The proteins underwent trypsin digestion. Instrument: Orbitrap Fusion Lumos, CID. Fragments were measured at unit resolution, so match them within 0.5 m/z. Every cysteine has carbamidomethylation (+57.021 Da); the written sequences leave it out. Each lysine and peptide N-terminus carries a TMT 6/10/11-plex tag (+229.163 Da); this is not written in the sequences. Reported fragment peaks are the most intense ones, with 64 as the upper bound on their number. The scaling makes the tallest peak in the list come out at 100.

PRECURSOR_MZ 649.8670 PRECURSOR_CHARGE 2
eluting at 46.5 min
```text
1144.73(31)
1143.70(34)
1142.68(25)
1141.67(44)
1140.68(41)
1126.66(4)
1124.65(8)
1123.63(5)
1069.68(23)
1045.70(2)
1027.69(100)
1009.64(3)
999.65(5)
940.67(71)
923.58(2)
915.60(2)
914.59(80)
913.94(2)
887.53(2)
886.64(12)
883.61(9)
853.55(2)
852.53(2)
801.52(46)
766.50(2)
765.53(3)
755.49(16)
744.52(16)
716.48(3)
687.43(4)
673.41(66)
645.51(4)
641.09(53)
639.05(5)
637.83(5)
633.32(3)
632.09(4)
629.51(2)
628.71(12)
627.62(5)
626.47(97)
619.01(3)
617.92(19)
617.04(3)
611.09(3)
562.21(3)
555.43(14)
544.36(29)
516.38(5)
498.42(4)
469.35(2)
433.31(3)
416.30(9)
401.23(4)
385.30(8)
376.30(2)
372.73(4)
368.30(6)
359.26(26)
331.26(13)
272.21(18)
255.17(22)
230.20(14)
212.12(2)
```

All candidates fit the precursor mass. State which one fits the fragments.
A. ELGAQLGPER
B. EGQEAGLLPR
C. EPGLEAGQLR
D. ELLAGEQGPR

The answer is B.

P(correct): 0.99
Peak labels: {"b8": 1027.69, "y6": 626.47, "b7": 914.59, "y9": 940.67, "b4": 673.41, "precursor-H2O^2": 641.09, "b6": 801.52, "b3": 544.36, "b1": 359.26, "y2-NH3": 255.17, "y2": 272.21, "b5": 744.52, "y7": 755.49, "y5": 555.43, "a1": 331.26, "y8": 883.61, "b2": 416.30, "y3": 385.30, "b9": 1124.65, "y3-NH3": 368.30, "a8": 999.65, "a3": 516.38, "y6+i": 627.62, "y4": 498.42, "a4": 645.51, "a5": 716.48, "b8-H2O": 1009.64, "b7+i": 915.60, "y9-NH3": 923.58}